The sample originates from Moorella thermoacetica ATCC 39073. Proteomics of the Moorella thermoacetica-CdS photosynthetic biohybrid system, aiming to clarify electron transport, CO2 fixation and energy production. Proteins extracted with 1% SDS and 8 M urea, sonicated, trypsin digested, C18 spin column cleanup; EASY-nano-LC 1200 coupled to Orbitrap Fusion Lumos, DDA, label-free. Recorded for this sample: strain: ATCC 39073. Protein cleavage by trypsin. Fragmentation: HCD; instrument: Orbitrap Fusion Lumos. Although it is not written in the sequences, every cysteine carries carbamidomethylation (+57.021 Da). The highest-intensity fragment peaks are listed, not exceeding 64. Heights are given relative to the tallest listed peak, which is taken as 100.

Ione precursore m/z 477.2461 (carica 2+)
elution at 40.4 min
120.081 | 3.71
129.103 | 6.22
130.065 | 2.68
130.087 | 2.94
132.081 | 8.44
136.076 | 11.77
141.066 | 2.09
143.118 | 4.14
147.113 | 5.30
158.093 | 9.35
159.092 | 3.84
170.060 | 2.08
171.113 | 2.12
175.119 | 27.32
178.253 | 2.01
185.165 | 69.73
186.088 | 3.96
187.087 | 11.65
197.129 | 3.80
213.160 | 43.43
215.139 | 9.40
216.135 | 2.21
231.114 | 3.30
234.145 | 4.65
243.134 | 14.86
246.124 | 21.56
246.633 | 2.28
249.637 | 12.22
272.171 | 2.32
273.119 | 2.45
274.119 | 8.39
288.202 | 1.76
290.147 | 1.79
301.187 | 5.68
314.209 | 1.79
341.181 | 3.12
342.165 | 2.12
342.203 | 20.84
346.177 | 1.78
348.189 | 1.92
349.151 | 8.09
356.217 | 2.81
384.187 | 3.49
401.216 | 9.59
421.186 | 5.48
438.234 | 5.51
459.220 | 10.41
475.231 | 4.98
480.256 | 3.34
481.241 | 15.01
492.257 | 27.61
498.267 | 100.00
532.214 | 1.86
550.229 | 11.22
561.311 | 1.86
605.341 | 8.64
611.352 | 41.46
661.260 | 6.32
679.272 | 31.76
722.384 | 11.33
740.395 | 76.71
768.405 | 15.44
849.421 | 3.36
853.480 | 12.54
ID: NAYIPGYR
Confidence: high, 98%
Modified residues: none | Chemical formula: C44H64N12O12 | Monoisotopic mass: 952.4767 Da | Share of listed intensity explained: 16% | Backbone bonds with an ion: 4 of 7 | Measured neutral mass: 952.478 Da
Annotation: 136.076 -> immonium Y, 158.093 -> a2, 175.119 -> y1, 186.088 -> b2, 246.633 -> y4^2, 349.151 -> b3, 475.231 -> y4-NH3, 492.257 -> y4, 605.341 -> y5, 768.405 -> y6
Apparently also in the isolation window: VLELPPER/2 at m/z 476.78, with 213.160 -> b2, 342.203 -> b3, 401.216 -> y3, 498.267 -> y4, 611.352 -> y5, 740.395 -> y6, 853.480 -> y7